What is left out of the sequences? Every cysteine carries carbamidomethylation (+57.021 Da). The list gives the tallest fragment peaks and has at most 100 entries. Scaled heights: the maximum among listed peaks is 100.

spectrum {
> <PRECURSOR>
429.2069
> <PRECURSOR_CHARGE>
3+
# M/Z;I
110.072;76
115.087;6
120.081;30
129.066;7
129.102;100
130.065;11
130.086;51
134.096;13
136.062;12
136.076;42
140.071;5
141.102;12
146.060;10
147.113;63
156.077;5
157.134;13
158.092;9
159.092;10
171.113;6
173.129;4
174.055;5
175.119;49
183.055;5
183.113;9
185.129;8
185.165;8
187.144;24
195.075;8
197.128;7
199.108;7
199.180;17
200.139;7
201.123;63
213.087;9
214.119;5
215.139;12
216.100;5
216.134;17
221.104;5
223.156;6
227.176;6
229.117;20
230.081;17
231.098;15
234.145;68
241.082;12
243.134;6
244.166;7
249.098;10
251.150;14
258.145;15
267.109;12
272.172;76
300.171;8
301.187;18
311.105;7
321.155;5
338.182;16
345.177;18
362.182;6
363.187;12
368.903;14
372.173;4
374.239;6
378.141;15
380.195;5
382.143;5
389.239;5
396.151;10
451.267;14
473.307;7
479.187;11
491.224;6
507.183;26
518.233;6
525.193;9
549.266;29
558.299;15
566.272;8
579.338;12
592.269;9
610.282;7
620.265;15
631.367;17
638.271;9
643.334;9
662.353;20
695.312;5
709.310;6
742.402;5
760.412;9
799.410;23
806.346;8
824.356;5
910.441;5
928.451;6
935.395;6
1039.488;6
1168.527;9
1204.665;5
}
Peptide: VEEEHLWESK (0.99)
Elemental formula: C57H84N14O20; Precursor error: +0.2 ppm; Matched intensity: 43%; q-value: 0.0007; Precursor neutral mass: 1284.599 Da; Residues the ladder does not order: V1-E2
Annotation:
147.113 y1 +K
234.145 y2 +S
363.187 y3 +E
549.266 y4 +W
662.353 y5 +L
799.410 y6 +H
928.451 y7 +E
229.117 b2 +VE
129.102 y1-H2O
130.086 y1-NH3
216.134 y2-H2O
345.177 y3-H2O
910.441 y7-H2O
1039.488 y8-H2O
1168.527 y9-H2O
201.123 a2
362.182 int(EHL-H2O)
378.141 int(EEH-H2O)
380.195 int(EHL)
396.151 int(EEH)
525.193 int(EEEH)
566.272 int(EHLW)
110.072 immonium H
159.092 immonium W

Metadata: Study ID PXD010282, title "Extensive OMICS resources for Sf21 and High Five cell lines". The study's record names Spodoptera frugiperda and Trichoplusia ni. Recorded for this sample: strain: Sf21; material: cells; extract: tryptic peptides, high pH reversed-phase prefractionated; method: MaxQuant Andromeda peak list, HCD FTMS. Peptides were generated by digestion with trypsin. Fragment peaks have been charge-reduced to 1+ wherever their charge could be determined.